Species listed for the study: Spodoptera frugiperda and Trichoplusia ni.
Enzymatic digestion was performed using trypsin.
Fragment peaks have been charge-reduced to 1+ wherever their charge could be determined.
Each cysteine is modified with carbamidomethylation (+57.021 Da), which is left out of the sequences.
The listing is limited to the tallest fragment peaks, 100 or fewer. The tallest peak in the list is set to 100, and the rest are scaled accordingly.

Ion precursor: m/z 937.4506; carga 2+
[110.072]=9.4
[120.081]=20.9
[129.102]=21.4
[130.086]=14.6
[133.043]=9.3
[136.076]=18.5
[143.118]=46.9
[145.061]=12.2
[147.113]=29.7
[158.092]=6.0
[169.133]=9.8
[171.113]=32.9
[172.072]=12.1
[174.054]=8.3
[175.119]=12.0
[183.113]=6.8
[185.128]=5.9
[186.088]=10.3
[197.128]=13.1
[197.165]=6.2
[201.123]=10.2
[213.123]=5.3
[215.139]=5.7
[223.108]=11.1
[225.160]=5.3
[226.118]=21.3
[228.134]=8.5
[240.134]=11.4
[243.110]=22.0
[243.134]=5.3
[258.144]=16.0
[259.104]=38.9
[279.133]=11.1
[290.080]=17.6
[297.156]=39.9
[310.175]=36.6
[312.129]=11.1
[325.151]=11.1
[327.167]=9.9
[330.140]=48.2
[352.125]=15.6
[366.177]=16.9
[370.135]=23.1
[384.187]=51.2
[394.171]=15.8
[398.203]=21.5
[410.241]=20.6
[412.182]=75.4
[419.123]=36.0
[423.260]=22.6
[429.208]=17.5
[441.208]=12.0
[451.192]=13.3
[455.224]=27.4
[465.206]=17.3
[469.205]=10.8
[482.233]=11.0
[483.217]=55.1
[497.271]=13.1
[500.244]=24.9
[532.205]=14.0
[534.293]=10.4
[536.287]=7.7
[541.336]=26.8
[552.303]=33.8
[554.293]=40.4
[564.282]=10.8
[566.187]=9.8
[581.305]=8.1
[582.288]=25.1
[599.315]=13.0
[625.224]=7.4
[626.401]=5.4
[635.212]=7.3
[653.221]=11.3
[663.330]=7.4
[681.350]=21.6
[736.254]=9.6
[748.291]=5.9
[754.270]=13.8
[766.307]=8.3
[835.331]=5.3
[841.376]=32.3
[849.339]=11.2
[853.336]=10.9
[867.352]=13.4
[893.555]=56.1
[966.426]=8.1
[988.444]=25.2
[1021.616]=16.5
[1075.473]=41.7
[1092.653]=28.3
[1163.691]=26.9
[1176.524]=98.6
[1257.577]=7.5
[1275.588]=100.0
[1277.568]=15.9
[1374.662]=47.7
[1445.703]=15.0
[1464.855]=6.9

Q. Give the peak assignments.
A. 120.08 F immonium, 129.10 y1-H2O, 130.09 y1-NH3, 133.04 C(cam) immonium, 136.08 Y immonium, 143.12 a2, 145.06 SG internal, 147.11 y1, 158.09 NA-CO internal, 171.11 b2, 172.07 GN internal, 183.11 LS-H2O internal, 186.09 NA internal, 201.12 LS internal, 215.14 EL-CO internal, 240.13 b3-H2O, 243.11 GNA internal, 243.13 EL internal, 258.14 b3, 259.10 SGN internal, 290.08 CE internal, 297.16 b4-H2O, 310.18 y2, 330.14 SGNA internal, 412.18 b5-NH3, 419.12 CEE internal, 423.26 y3, 429.21 b5, 482.23 b6-H2O, 483.22 b6-NH3, 500.24 b6, 532.21 CEEL internal, 534.29 y4-H2O, 552.30 y4, 566.19 FCEE internal, 581.31 b7-H2O, 582.29 b7-NH3, 599.32 b7, 663.33 y5-H2O, 681.35 y5, 841.38 y6, 988.44 y7, 1075.47 y8, 1176.52 y9, 1257.58 y10-H2O, 1275.59 y10, 1374.66 y11, 1445.70 y12

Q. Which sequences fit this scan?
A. GLSGNAVVTSFCEELYK [almost certain]

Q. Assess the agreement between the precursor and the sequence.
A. Theory gives m/z 937.4537; the error is then -3.3 ppm.

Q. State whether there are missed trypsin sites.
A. Missed sites: 0.

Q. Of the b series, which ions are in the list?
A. b2, b3, b5, b6 and b7.